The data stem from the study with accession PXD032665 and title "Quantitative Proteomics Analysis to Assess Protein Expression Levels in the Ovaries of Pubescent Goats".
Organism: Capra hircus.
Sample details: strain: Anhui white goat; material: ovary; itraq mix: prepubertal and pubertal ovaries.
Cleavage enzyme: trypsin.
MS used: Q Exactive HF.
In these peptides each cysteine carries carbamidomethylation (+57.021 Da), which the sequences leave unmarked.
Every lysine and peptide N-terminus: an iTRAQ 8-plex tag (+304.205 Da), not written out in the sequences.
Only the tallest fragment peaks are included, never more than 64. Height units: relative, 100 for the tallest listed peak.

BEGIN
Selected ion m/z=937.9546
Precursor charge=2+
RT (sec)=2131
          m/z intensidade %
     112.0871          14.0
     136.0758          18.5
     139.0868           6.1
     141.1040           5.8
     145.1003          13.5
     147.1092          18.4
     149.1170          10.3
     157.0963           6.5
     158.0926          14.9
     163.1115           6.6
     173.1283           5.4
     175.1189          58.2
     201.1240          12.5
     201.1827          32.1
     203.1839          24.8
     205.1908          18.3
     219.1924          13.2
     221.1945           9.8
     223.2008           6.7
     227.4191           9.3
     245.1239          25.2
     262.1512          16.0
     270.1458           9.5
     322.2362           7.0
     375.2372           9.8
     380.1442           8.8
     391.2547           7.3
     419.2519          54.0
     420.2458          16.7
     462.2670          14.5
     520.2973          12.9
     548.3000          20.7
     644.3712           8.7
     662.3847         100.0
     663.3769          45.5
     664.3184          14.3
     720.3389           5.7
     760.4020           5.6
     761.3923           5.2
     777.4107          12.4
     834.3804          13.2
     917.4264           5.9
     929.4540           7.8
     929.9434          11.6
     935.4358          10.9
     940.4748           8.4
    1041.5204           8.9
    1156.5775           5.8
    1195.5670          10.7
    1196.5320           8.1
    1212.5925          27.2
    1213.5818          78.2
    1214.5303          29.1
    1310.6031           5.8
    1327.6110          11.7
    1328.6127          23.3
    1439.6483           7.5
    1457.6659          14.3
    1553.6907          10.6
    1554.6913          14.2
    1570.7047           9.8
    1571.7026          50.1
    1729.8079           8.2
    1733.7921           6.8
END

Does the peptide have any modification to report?
No, nothing to report.

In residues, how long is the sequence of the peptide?
14 residues in total.

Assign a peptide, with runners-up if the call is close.
NEDGNTYDLSSLSR
P(correct): 99%

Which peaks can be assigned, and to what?
y(1) (175.12) | y(2) (262.15) | y(3) (375.24) | y(4) (462.27) | y(6) (662.38) | y(7) (777.41) | y(8) (940.47) | y(9) (1041.52) | y(11) (1212.59) | y(12) (1327.61) | y(12)++ (664.32) | b(1) (419.25) | b(2) (548.30) | b(4) (720.34) | b(5) (834.38) | b(6) (935.44) | y(1)-NH3 (158.09) | y(2)-NH3 (245.12) | y(6)-H2O (644.37) | y(11)-NH3 (1195.57) | b(6)-H2O (917.43) | a(2) (520.30) | prec-NH3++ (929.45) | internal LS-CO (173.13) | internal LS (201.12) | internal TYD (380.14) | Imm-R-NH3 (112.09) | Imm-Y (136.08)

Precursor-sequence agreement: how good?
Using the theoretical m/z of 937.9553, one obtains an error of -0.7 ppm.

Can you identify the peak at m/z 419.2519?
The identity of the m/z 419.2519 peak is b(1): the first residue (N), charge 1+.

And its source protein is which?
Cation-independent mannose-6-phosphate receptor (A0A8C2PKM6), residues 1345 to 1358 (shared; other genes: 9).

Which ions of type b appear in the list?
b1, b2, b4, b5 and b6.